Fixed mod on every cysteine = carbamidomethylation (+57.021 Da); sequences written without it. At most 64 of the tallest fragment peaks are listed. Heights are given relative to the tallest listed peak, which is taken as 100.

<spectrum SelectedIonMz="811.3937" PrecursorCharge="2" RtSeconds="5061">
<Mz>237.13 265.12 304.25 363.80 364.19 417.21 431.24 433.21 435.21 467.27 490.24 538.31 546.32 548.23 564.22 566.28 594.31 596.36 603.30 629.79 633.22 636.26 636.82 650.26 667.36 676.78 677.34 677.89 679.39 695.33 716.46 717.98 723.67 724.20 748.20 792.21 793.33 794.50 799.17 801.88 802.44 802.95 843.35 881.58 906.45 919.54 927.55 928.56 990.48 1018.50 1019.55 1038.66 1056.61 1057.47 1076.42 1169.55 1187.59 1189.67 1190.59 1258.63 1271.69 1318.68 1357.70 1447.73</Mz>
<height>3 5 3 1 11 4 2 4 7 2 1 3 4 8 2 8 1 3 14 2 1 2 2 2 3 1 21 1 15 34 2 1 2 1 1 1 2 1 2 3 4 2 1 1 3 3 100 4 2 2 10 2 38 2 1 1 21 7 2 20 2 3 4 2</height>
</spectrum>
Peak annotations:
a(2) 237.13
b(2) 265.12
y(2) 304.25
b(3) 364.19
b(4)-H2O 417.21
y(3) 433.21
b(4) 435.21
a(5) 538.31
y(4) 546.32
b(5)-H2O 548.23
b(5) 566.28
y(5) 603.30
a(6) 667.36
b(6)-H2O 677.34
y(12)^2+ 679.39
b(6) 695.33
y(6) 716.46
precursor-H2O^2+ 802.44
b(8) 906.45
y(8) 927.55
y(8) isotope 928.56
b(9) 1019.55
y(9) 1056.61
y(9) isotope 1057.47
y(10) 1187.59
b(11) 1189.67
b(11) isotope 1190.59
y(11) 1258.63
b(12) 1318.68
y(12) 1357.70
b(13) 1447.73
Proposed peptide: TYVAMEPNLGLEER
Match confidence: confident, 99%
Calculated mass: 1620.7818 Da; Cleavages seen: 11 of 13; Organism: Prymnesium parvum; Order not shown by the fragments: T1-Y2, P7-N8

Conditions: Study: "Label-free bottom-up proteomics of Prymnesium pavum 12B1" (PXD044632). This one is from Prymnesium parvum. The sample: strain: 12B1; material: lyophilized cell pellet; extract: tryptic peptides (urea/SDS lysate). Proteins were subjected to digestion with trypsin. The instrument was Orbitrap Fusion, and the fragmentation method was CID. The fragment scans are low resolution (about ±0.5 m/z).